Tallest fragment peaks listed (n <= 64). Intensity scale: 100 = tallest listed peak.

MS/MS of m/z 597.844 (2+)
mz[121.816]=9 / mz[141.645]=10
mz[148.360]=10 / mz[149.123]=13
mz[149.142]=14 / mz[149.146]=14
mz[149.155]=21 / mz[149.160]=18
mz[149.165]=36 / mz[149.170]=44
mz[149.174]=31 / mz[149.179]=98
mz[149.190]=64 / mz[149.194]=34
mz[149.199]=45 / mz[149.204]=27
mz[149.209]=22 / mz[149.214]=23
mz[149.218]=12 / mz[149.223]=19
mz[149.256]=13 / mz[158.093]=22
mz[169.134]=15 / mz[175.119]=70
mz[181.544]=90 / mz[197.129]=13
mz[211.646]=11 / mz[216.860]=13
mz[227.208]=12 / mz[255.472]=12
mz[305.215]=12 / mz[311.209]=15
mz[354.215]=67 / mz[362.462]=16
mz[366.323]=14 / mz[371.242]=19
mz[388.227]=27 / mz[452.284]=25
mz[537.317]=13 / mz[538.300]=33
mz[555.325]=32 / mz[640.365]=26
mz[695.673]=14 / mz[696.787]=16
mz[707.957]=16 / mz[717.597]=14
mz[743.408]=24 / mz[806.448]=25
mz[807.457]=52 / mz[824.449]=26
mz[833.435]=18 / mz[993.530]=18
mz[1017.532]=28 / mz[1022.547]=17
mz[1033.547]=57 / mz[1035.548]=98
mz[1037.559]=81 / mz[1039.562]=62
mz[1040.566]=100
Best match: (tmtpro)-FSTPSPVR
P(correct): 0.80
Assigned peaks: y(1)-NH3 at 158.093, y(1) at 175.119, whole tag at 305.215, y(3)-NH3 at 354.215, y(3) at 371.242, b(1) at 452.284, y(5)-H2O at 537.317, y(5)-NH3 at 538.300, y(5) at 555.325, b(3) at 640.365, y(7) at 743.408, b(5) at 824.449

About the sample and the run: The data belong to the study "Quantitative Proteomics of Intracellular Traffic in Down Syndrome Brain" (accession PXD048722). The sample derives from Mus musculus. Conditions of this sample: strain: Ts65Dn x B6C3F1 offspring; material: cerebral cortex synaptic fraction; extract: Triton-insoluble synaptic fraction. Peptides were produced with trypsin as the protease. Spectrometer: Orbitrap Fusion.